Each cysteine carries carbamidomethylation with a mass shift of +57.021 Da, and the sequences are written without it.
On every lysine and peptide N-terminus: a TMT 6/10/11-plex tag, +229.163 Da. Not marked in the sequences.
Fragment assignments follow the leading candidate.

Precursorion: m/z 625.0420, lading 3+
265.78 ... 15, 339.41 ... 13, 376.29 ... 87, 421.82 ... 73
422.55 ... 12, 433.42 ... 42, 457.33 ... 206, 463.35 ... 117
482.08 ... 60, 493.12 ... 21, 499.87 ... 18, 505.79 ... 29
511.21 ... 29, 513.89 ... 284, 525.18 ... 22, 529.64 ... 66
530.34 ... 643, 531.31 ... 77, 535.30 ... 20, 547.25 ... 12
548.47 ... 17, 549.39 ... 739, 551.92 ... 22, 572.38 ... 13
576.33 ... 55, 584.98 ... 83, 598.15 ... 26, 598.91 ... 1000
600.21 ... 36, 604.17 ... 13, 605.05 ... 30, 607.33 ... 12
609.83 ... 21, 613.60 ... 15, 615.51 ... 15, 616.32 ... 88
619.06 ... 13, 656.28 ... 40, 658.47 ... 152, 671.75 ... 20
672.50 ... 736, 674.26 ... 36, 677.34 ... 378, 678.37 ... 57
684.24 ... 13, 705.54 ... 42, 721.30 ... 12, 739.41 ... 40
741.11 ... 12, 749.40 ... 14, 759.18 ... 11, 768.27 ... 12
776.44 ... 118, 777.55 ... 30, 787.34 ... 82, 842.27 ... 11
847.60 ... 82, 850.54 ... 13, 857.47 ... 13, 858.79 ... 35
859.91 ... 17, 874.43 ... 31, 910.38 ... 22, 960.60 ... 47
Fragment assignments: y1+ = 376.29; b5++ = 421.82; y2+ = 433.42; b6++ = 457.33; b7++ = 513.89; y3+ = 530.34; y3+ 13C = 531.31; a3+ or b8++ = 549.39; y9++ = 584.98; b9++ = 598.91; b10++ = 672.50; y4+ = 677.34; y4+ 13C = 678.37; b4+ = 705.54; y5+ = 776.44; y5+ 13C = 777.55; y12++ = 787.34; y6+ = 847.60; y7+ = 960.60
Potential peptides: {"AIYQHALAVFPGK": "near certain, 99%"}
Monoisotopic mass: 1872.1027 Da
Precursor error: +0.8 ppm
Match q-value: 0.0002
Protein: Pre-mRNA-processing factor 6 (PAPYR_10087, A0ABQ8U9I2)
Location: 191-203
Organism: Paratrimastix pyriformis
Neutral mass: 1872.104 Da

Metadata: The sample material stems from Paratrimastix pyriformis. The sample: material: cells; tmt channels: differential centrifugation subcellular fractions (LOPIT). Proteins were subjected to digestion with trypsin. Fragmentation by CID; spectra measured on Orbitrap Fusion. The fragment scans are low resolution (about ±0.5 m/z).